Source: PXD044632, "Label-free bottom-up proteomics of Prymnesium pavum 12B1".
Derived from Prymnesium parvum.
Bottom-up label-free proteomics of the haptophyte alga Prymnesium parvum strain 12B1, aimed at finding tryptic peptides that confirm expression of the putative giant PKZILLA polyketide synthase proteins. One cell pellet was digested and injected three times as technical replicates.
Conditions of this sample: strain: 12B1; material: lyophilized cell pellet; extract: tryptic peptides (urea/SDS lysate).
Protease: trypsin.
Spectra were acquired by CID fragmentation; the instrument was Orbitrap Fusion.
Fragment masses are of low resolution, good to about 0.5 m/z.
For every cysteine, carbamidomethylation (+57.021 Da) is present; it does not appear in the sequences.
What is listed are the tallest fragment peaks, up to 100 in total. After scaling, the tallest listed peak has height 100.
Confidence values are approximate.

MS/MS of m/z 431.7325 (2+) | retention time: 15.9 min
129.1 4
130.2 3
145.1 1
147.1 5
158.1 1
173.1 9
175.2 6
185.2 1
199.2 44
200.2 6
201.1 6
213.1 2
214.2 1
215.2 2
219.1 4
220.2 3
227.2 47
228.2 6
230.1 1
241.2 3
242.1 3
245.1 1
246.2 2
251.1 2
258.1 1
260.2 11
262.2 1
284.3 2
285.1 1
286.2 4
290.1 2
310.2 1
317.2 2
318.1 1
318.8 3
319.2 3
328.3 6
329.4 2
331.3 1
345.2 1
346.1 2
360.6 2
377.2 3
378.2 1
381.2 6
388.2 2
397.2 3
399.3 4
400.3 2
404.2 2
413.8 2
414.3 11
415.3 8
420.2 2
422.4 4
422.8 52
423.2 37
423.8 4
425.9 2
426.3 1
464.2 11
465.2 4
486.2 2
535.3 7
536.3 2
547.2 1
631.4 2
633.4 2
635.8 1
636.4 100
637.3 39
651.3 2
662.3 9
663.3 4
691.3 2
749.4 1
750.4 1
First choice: IITASSDR
Reliability: very strong, 99%
PTMs: none | Elemental formula: C35H63N11O14 | Precursor mass error: -6.0 ppm | Share of listed intensity explained: 61% | Protein match: Dynein assembly factor with WD repeat domains 1 (AB1Y20_016701, A0AB34IC54) | Protein's organism: Prymnesium parvum | Measured neutral mass: 861.450 Da
Fragment matches: 175.2 (y1) | 199.2 (a2) | 227.2 (b2) | 318.8 (y6++) | 328.3 (b3) | 377.2 (y3) | 378.2 (y3 M+1) | 381.2 (b4-H2O) | 399.3 (b4) | 422.8 (prec-H2O++) | 464.2 (y4) | 465.2 (y4 M+1) | 535.3 (y5) | 536.3 (y5 M+1) | 636.4 (y6) | 637.3 (y6 M+1)